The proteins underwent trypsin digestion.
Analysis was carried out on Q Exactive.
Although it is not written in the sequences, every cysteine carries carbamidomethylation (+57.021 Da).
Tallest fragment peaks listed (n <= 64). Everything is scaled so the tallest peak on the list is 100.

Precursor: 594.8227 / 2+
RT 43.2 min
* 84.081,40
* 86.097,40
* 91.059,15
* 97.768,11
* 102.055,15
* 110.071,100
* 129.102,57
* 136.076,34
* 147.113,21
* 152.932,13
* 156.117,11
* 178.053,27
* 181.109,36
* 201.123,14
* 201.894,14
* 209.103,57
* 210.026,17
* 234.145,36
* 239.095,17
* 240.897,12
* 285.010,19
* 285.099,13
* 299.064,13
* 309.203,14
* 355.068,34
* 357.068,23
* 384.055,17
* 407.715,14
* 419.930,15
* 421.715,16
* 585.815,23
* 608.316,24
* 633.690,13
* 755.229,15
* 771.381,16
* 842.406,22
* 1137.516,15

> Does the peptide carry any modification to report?
None to report.

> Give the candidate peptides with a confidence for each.
HATGQIYAISK
Conf.: very strong

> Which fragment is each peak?
84.081 -> Imm-K-NH3 | 86.097 -> Imm-L/I | 110.071 -> Imm-H | 129.102 -> y1-H2O | 136.076 -> Imm-Y | 147.113 -> y1 | 181.109 -> a2 | 201.123 -> IS internal | 209.103 -> b2 | 234.145 -> y2 | 421.715 -> b8²⁺ | 585.815 -> precursor-H2O²⁺ | 608.316 -> b6 | 771.381 -> b7 | 842.406 -> b8

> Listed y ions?
y1 and y2.